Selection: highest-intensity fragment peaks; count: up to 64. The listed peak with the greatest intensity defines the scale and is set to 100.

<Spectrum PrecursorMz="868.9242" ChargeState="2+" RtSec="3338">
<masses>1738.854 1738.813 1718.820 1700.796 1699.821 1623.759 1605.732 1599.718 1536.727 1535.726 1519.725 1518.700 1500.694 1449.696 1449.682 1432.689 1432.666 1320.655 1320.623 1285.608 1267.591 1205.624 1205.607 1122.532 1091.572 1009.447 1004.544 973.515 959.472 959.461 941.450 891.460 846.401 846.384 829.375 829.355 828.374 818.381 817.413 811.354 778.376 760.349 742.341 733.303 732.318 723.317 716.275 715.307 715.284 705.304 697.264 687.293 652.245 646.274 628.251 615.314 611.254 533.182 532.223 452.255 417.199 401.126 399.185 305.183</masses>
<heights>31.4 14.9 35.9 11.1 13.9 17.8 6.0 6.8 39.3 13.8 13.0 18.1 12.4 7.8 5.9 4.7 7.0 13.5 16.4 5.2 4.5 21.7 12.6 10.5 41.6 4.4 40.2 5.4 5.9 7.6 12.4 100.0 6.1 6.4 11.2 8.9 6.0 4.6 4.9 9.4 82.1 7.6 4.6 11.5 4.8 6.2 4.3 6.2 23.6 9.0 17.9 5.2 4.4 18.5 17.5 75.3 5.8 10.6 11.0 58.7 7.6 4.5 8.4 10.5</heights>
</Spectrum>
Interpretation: LSSQ(+0.98)DNSILYYFTGK
Match confidence: firm, 99%
Modifications: deamidation on Q4
Mass error: +1.9 ppm
Matched intensity: 71%
Bond coverage: 12 of 14
Protein: Uncharacterized protein (D1632_15940, A0A3M7LA08)
Residues: 26-40
Protein's organism: Chryseobacterium nematophagum
Observed mass: 1735.834 Da
Order taken from the database: T13-K15
Peaks accounted for:
mz,ion
305.183,y3
399.185,b4-H2O
417.199,b4
452.255,y4
532.223,b5
615.314,y5
628.251,b6-H2O
646.274,b6
705.304,a7
715.284,b7-H2O
716.275,b7-NH3
733.303,b7
760.349,y13-NH3(2+)
778.376,y6
828.374,b8-H2O
829.355,b8-NH3
846.384,b8
891.460,y7
941.450,b9-H2O
959.472,b9
1004.544,y8
1091.572,y9
1122.532,b10
1205.624,y10
1267.591,b11-H2O
1285.608,b11
1320.655,y11
1432.666,b12
1449.696,y12
1518.700,y13-H2O
1519.725,y13-NH3
1536.727,y13
1605.732,y14-H2O
1623.759,y14

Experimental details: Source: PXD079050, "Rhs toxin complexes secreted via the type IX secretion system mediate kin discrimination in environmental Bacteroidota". The analysed material came from Chryseobacterium nematophagum. Recorded for this sample: material: culture supernatant (secreted proteins); genotype: wild type; time: overnight culture; extract: TCA precipitation. enzyme=trypsin. Measurements were performed with timsTOF HT as the instrument.